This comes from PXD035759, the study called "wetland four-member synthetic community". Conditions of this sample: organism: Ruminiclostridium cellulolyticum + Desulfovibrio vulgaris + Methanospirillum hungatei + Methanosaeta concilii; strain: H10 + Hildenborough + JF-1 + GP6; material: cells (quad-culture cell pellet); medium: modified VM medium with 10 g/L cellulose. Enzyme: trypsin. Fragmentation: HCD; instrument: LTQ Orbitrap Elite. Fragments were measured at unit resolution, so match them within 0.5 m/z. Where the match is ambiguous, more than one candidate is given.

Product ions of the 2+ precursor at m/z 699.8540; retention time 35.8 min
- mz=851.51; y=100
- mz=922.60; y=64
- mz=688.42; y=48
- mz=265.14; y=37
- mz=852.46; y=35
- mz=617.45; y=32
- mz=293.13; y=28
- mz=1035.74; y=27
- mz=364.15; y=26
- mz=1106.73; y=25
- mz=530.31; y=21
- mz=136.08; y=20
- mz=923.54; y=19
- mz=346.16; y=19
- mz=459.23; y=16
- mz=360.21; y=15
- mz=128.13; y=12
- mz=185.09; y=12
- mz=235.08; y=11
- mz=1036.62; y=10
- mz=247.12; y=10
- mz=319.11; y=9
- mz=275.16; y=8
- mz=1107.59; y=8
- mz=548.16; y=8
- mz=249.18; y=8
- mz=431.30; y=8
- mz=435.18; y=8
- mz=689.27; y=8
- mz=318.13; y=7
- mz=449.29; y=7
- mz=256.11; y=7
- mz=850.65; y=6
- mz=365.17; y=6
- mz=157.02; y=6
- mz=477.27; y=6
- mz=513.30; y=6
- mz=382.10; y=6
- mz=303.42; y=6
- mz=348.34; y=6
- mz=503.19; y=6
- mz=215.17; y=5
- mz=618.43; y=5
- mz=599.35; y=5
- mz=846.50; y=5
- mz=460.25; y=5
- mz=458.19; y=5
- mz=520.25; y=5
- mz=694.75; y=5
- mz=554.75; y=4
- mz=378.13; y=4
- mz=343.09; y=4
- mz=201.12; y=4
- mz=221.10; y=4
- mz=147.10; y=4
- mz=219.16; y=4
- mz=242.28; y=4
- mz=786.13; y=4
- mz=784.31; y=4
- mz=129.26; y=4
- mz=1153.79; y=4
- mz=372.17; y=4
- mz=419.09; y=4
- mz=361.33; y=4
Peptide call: EYALAYASGIGAGR
Posterior probability: 0.99
Other contenders: nothing close
PTMs: none
Mass error: -0.3 ppm
Cleavages seen: 7 of 13
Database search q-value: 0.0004
Protein match: Ketol-acid reductoisomerase (NADP(+)) (ilvC, B8I1T8)
Taxon: Ruminiclostridium cellulolyticum
Stretches of unproven order: E1-Y2, S8-I10, G11-R14
Peak assignments: y4 (360.21); y7 (617.45); y8 (688.42); y9 (851.51); y10 (922.60); y11 (1035.74); y12 (1106.73); b2 (293.13); b3 (364.15); b4 (477.27); y2-NH3 (215.17); y6-NH3 (513.30); y7-H2O (599.35); b2-H2O (275.16); b3-H2O (346.16); b4-H2O (459.23); a2 (265.14); a4 (449.29); a5 (520.25); y6 or b5-H2O (530.31); imm. Y (136.08); y4 13C (361.33); b3 13C (365.17); y7 13C (618.43); y8 13C (689.27); y9 13C (852.46); y10 13C (923.54); y11 13C (1036.62); y12 13C (1107.59)